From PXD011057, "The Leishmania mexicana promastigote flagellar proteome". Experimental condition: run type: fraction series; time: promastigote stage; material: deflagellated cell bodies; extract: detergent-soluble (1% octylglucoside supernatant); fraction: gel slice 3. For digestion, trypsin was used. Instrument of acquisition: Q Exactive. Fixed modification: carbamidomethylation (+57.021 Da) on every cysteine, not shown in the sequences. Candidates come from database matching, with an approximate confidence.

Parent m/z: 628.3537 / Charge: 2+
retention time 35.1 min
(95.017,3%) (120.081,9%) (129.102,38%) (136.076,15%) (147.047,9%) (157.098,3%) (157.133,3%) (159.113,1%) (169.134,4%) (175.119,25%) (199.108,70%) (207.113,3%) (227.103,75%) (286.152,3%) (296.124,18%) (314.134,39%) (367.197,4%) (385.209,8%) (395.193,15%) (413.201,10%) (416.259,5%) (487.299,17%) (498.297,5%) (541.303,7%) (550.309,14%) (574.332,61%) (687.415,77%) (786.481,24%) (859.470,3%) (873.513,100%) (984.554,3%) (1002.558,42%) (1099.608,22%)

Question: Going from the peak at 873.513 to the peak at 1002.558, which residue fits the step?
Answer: The step is 129.045; glutamate (E) has residue mass 129.043 and matches it.

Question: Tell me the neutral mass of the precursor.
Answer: That works out to 1254.693 Da: (m/z − 1.00728) × 2.

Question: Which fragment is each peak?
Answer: 873.513 [y8], 687.415 [y6], 227.103 [internal-PE], 199.108 [internal-PE-CO], 574.332 [y5], 1002.558 [y9], 314.134 [internal-PES], 129.102 [a2], 175.119 [y1], 786.481 [y7], 1099.608 [y10], 296.124 [internal-PES-H2O], 487.299 [y4], 550.309 [y10++], 413.201 [internal-VPES], 541.303 [y10-H2O++], 416.259 [y3], 286.152 [y2-NH3], 984.554 [y9-H2O], 157.098 [b2]

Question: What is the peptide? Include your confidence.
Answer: GVPESVLSALQR
Assignment confidence: confident
Other candidates: none found

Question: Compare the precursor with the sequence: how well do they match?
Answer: -0.3 ppm, based on a calculated m/z of 628.3539.

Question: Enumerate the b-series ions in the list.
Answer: b2.